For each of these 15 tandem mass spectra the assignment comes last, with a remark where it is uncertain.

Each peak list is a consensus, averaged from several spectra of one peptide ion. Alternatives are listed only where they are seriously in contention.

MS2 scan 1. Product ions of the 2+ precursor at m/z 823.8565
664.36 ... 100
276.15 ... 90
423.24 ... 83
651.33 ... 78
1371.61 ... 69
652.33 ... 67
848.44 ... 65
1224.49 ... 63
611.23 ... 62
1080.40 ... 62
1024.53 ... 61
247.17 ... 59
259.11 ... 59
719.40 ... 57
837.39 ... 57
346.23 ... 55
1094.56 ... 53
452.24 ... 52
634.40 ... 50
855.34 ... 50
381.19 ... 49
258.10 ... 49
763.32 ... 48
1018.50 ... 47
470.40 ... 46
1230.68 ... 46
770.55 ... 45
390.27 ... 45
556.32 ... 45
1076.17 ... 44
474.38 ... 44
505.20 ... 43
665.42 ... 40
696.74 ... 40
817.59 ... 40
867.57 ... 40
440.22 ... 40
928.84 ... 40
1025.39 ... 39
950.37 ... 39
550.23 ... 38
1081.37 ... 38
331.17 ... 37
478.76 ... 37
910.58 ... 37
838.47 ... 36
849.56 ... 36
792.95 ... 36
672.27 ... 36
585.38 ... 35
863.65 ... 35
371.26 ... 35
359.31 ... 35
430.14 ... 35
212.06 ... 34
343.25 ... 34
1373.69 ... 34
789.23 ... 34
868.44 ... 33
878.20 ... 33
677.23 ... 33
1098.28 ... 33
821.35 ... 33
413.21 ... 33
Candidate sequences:
1) M[Oxidation]QFGSGWWFNDQK [confident]
Modifications: oxidation on M1; Intensity explained: 24%; From protein: Uronate isomerase (uxaC, P0A8G3)
Fragment annotation:
b2-17	259.11
b2	276.15
y3	390.27
b3	423.24
b5-17	550.23
y5	651.33
y6	837.39
y6 M+1	838.47
y8	1080.40
y8 M+1	1081.37
y10	1224.49
y11	1371.61

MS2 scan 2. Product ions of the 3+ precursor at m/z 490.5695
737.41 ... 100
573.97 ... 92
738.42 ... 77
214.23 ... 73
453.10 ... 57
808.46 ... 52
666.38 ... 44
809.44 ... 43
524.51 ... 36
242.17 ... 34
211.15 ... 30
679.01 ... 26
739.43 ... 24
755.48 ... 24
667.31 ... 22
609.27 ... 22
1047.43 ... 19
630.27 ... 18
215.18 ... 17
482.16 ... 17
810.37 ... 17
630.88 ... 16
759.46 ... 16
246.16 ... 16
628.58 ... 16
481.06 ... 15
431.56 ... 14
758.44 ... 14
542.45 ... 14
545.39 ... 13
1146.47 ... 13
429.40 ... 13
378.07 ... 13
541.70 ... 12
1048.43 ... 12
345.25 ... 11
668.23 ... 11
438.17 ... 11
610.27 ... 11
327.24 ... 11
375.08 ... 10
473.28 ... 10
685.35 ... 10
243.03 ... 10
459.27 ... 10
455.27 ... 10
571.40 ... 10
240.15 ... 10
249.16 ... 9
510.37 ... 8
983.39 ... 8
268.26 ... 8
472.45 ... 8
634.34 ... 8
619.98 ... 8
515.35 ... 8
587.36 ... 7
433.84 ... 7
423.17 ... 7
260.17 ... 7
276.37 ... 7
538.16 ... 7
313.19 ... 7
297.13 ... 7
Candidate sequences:
1) IPIVGDEHADM[Oxidation]EK [confident]
Modifications: oxidation on M11; Intensity explained: 28%; From protein: Valine--tRNA ligase (valS, P07118)
Fragment annotation:
b2	211.15
y2	276.37
b8^2+	431.56
y7^2+	438.17
y12^3+	453.10
b10^2+ or y9^2+	524.51
y4	538.16
y10^2+	573.97
y5	609.27
y5 M+1	610.27
y11^2+	630.27
y12^2+	679.01
y9 or b10	1047.43
y10	1146.47

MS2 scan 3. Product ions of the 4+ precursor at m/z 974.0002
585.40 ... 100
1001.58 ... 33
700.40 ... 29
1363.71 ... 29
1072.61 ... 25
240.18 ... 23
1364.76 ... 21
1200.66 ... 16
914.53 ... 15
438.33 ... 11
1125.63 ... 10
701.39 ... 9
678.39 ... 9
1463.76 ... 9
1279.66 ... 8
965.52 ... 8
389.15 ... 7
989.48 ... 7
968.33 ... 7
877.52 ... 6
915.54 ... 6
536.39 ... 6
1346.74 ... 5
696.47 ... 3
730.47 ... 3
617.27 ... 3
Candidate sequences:
1) ALPAAPGVAIAEGWQDATLPLMEQVYQASTLDPALER [possible]
Fragment annotation:
y5	585.40
y6	700.40
y6 M+1	701.39
b9-18	730.47
y8	914.53
y8 M+1	915.54
b20^2+	965.52
y9	1001.58
y10	1072.61
y11	1200.66
y12-17	1346.74
y12	1363.71
y12 M+1	1364.76

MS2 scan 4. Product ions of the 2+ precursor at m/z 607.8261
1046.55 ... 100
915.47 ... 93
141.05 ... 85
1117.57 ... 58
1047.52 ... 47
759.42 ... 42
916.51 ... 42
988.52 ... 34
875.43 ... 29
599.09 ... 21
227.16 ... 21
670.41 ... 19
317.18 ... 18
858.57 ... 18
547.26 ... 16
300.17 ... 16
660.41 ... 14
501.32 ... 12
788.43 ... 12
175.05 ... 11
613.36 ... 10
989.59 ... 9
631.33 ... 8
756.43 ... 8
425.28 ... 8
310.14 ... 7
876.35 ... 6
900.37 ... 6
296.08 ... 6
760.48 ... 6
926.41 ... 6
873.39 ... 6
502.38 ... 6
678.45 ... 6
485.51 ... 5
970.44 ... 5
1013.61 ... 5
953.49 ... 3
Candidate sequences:
1) PAMGVEELAAVK [confident]
Modifications: none; Intensity explained: 69%; From protein: UDP-4-amino-4-deoxy-L-arabinose--oxoglutarate aminotransferase (arnB, P77690)
Fragment annotation:
a2	141.05
b3	300.17
y3	317.18
y5	501.32
precursor-18^2+	599.09
y6-17	613.36
y7	759.42
y7 M+1	760.48
y8	858.57
y9	915.47
y9 M+1	916.51
y10	1046.55
y10 M+1	1047.52
y11	1117.57

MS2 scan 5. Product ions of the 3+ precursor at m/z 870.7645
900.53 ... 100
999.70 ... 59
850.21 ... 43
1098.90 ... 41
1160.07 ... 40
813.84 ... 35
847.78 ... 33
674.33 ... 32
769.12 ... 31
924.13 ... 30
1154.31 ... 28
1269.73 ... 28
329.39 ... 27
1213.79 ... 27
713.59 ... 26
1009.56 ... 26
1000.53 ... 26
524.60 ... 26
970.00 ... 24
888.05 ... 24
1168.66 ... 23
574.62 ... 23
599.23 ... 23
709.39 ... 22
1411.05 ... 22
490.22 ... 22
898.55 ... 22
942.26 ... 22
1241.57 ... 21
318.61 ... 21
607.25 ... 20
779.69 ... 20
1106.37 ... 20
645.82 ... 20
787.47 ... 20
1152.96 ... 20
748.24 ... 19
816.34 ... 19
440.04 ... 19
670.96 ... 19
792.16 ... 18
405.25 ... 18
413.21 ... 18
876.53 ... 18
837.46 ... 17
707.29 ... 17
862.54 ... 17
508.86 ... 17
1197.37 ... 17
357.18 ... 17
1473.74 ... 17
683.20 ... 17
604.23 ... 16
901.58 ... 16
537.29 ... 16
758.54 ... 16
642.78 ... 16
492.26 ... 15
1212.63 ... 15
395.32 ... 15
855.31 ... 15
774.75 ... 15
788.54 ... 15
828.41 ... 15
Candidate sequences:
1) DKPSYGMATDM[Oxidation]QGNVVLLALDEVK [likely]
2) DKPSYGM[Oxidation]ATDMQGNVVLLALDEVK [unlikely]
The fragments leave the site open.
From protein: Periplasmic chaperone PpiD (ppiD, P0ADY1)
Fragment annotation for the first candidate:
y3-18	357.18
y4	490.22
b11^2+ or y11^2+	607.25
y6	674.33
y7	787.47
b8	850.21
y8	900.53
y8 M+1	901.58
y9	999.70
y9 M+1	1000.53
y10	1098.90
y11	1212.63
y12	1269.73

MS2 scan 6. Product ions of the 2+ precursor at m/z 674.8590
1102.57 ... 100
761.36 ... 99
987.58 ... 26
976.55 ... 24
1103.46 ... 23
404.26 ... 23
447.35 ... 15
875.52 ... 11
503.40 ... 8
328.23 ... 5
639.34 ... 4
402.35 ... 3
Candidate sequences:
1) FVDLIEIDAASR [probable]
Modifications: none; Intensity explained: 84%; From protein: DNA polymerase III subunit tau (dnaX, P06710)
Fragment annotation:
y4	404.26
a4	447.35
y7	761.36
y9	987.58
y10	1102.57
y10 M+1	1103.46

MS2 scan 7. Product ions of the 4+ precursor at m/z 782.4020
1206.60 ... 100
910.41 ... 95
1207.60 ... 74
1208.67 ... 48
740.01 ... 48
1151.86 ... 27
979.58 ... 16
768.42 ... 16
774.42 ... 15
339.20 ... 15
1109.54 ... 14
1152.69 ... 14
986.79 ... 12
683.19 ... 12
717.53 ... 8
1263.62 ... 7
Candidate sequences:
1) NGPLQAMLVAHDGPVLGLHPMFGPDSGSLAK [possible]
Fragment annotation:
y7^2+	339.20
b21^3+	717.53
y23^3+	768.42
y8	774.42
y11	1109.54
y23^2+	1151.86
y12	1206.60
y12 M+1	1207.60

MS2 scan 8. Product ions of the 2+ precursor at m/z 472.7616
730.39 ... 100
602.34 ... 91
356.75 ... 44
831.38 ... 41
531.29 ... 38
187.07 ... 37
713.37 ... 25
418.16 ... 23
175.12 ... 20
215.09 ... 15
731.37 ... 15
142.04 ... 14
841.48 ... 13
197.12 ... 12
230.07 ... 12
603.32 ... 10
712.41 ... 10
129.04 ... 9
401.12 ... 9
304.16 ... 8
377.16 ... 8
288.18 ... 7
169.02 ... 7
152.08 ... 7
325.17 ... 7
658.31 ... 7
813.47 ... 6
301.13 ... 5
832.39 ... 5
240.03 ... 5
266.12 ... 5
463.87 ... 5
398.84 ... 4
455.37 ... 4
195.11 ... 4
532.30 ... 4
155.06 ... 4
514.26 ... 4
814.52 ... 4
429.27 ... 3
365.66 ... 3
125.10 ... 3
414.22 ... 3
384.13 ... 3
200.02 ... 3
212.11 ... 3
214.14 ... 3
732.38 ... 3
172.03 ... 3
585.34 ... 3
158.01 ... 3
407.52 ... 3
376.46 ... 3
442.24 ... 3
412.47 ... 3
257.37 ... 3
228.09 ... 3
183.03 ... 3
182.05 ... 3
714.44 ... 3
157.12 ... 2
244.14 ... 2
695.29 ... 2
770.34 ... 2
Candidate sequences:
1) LTQALNER [confident]
Modifications: none; Intensity explained: 75%; From protein: Murein hydrolase activator EnvC (envC, P37690)
Fragment annotation:
y1-18	157.12
y1	175.12
a2	187.07
b2-18	197.12
b2	215.09
y2	304.16
b3-18	325.17
y6-18^2+	356.75
y3-17	401.12
b4	414.22
y3	418.16
y4-17	514.26
y4	531.29
y4 M+1	532.30
y5-17	585.34
y5	602.34
y5 M+1	603.32
y6-18	712.41
y6-17	713.37
y6-17 M+1	714.44
y6	730.39
y6 M+1	731.37
b7	770.34
y7-18	813.47
y7-18 M+1	814.52
y7	831.38
y7 M+1	832.39

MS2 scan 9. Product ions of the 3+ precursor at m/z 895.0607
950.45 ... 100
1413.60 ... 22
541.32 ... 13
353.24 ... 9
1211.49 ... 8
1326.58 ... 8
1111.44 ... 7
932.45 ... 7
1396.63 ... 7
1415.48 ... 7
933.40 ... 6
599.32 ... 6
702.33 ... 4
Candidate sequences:
1) EQLGLPSSDTEISDTC[Carbamidomethyl]PAYDEEAR [possible]
Fragment annotation:
b3-18	353.24
b5	541.32
y8-18	932.45
y8	950.45
y10	1211.49
y11	1326.58
y12-17	1396.63
y12	1413.60

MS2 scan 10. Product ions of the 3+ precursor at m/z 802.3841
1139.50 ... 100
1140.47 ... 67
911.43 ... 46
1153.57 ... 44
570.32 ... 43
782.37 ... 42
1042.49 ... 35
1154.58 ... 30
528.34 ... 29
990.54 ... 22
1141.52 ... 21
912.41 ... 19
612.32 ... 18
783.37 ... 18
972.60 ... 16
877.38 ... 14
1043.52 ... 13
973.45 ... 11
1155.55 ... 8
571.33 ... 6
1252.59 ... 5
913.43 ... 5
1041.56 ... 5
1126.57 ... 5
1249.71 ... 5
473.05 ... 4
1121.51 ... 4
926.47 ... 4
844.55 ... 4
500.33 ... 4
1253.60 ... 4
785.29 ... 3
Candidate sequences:
1) LN[Deamidated]AQPHGASLYLPMEGLNC[Carbamidomethyl]YR [probable]
Modifications: deamidation on N2 and carbamidomethylation on C19; Intensity explained: 81%; From protein: Aromatic-amino-acid aminotransferase (tyrB, P04693)
Fragment annotation:
y9^2+	570.32
y4	612.32
y6	782.37
y6 M+1	783.37
b9	877.38
y7	911.43
y7 M+1	912.41
b10	990.54
y8	1042.49
y8 M+1	1043.52
y9-18	1121.51
y9	1139.50
y9 M+1	1140.47
b11	1153.57
b11 M+1	1154.58
b12-17	1249.71
y10	1252.59
y10 M+1	1253.60

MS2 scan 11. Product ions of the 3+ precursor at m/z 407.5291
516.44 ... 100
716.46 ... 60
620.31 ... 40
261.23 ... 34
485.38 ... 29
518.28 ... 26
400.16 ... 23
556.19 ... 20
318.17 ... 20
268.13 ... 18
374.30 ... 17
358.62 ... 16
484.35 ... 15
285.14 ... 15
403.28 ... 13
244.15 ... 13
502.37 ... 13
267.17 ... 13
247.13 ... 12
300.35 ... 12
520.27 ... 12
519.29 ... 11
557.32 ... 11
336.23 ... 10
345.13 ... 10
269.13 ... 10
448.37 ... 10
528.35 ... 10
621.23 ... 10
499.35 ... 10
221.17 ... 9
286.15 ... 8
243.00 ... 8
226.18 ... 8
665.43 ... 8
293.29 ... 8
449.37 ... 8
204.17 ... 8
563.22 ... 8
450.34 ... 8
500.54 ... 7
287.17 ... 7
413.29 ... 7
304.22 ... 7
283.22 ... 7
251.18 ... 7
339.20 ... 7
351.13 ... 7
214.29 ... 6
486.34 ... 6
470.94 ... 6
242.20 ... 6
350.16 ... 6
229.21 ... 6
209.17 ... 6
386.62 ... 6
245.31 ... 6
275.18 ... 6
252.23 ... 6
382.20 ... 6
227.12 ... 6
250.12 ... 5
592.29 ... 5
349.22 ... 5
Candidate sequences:
1) HM[Oxidation]DYGVQINK [confident]
Modifications: oxidation on M2; Intensity explained: 24%; From protein: Ribonucleoside-diphosphate reductase 1 subunit alpha (nrdA, P00452)
Fragment annotation:
y2-17	244.15
y2	261.23
b2-18	267.17
b2	285.14
y3	374.30
b3-18	382.20
b3	400.16
y4-18	484.35
y4	502.37
b4	563.22
b5	620.31
b5 M+1	621.23

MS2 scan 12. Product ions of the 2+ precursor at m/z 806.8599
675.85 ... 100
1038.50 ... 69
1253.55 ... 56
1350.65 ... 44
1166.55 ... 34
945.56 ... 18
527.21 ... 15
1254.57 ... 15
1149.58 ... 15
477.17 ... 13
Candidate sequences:
1) DFPSQDVYDELER [probable]
Modifications: none; Intensity explained: 88%; From protein: UPF0162 protein YchA (ychA, P0AGM5)
Fragment annotation:
y11^2+	675.85
y8	1038.50
y9-17	1149.58
y9	1166.55
y10	1253.55
y10 M+1	1254.57
y11	1350.65

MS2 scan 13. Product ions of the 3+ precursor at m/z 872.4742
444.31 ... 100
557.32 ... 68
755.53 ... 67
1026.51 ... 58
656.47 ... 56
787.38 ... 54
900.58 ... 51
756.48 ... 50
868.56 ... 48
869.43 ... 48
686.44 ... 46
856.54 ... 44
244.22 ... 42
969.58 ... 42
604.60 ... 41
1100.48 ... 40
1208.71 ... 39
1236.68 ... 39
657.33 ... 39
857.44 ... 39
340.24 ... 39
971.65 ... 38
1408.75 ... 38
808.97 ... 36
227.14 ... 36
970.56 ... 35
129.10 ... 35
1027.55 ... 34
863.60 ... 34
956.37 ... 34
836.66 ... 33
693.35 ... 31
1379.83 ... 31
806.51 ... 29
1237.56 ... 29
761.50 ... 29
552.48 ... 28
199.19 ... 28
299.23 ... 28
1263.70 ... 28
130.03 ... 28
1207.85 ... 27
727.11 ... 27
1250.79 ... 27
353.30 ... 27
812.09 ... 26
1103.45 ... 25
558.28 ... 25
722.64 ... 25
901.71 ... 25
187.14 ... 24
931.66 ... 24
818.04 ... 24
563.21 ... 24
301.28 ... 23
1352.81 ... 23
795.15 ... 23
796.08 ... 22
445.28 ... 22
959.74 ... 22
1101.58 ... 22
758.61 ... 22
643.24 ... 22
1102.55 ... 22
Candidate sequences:
1) LGQEQHYLGPLN[Deamidated]GPELLVVLPEAK [confident]
Modifications: deamidation on N12; Intensity explained: 41%; From protein: Uncharacterized protein YigA (yigA, P23305)
Fragment annotation:
y1-18	129.10
b3	299.23
y4	444.31
y4 M+1	445.28
y5	557.32
y5 M+1	558.28
y11^2+	604.60
y6	656.47
b6	693.35
y7	755.53
b15-18^2+	808.97
b15^2+	818.04
b7	856.54
y8	868.56
b8	969.58
b9	1026.51
b9 M+1	1027.55
y11	1207.85
b11	1236.68
b11 M+1	1237.56
y13	1379.83
b13	1408.75

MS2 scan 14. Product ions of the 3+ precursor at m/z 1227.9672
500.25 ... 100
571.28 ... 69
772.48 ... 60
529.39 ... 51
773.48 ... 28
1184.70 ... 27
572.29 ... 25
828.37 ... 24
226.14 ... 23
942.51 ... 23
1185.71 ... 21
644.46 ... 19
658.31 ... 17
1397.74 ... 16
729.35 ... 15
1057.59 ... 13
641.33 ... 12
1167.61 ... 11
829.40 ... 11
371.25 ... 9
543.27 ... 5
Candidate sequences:
1) Q[Gln->pyro-Glu]YGPAASAVILPQLTSQNVTFDNVQNAVGADLQIR [probable]
Modifications: cyclisation to pyroglutamate on Q1; Intensity explained: 92%; From protein: Formate-dependent phosphoribosylglycinamide formyltransferase (purT, P33221)
Fragment annotation:
b5	500.25
y4	529.39
a6	543.27
b6	571.28
b6 M+1	572.29
b7-17	641.33
y5	644.46
b7	658.31
b8	729.35
y7	772.48
y7 M+1	773.48
b9	828.37
b9 M+1	829.40
y9	942.51
y11-17	1167.61
y11	1184.70
y11 M+1	1185.71
y13	1397.74

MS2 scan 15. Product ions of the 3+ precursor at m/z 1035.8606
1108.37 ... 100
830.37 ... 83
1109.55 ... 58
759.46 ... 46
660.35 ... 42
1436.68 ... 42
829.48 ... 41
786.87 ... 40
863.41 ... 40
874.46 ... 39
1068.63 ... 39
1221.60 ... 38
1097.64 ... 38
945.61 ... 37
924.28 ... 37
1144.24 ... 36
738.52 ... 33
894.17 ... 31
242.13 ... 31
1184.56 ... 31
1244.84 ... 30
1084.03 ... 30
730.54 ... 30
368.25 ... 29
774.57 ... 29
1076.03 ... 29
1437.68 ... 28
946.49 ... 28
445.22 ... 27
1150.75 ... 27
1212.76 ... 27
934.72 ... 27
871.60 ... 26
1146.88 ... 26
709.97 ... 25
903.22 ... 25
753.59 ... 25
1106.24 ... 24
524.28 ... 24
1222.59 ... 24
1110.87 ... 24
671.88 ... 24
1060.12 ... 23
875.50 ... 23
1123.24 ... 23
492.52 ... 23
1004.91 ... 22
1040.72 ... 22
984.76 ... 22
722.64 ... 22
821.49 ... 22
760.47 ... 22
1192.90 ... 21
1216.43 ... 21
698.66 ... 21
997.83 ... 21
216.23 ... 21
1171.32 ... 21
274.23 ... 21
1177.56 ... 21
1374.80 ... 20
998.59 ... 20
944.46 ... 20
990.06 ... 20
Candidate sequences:
1) GYM[Oxidation]VGPN[Deamidated]GPVNLQIIVSQLYADVSQGNVR [possible]
2) GYM[Oxidation]VGPNGPVN[Deamidated]LQIIVSQLYADVSQGNVR [unlikely]
The fragments leave the site open.
From protein: Uncharacterized lipoprotein YajG (yajG, P0ADA5)
Fragment annotation for the first candidate:
y2	274.23
b3	368.25
y4	445.22
b5	524.28
y6	660.35
y7	759.46
y7 M+1	760.47
y8	874.46
y8 M+1	875.50
y17^2+ or y9	945.61
y10 or y20^2+	1108.37
y11	1221.60
y11 M+1	1222.59
y13	1436.68
y13 M+1	1437.68

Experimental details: The biological source of the sample is Escherichia coli. Fragmentation was carried out by HCD. Low-resolution MS/MS; allow 0.5 m/z on fragment masses.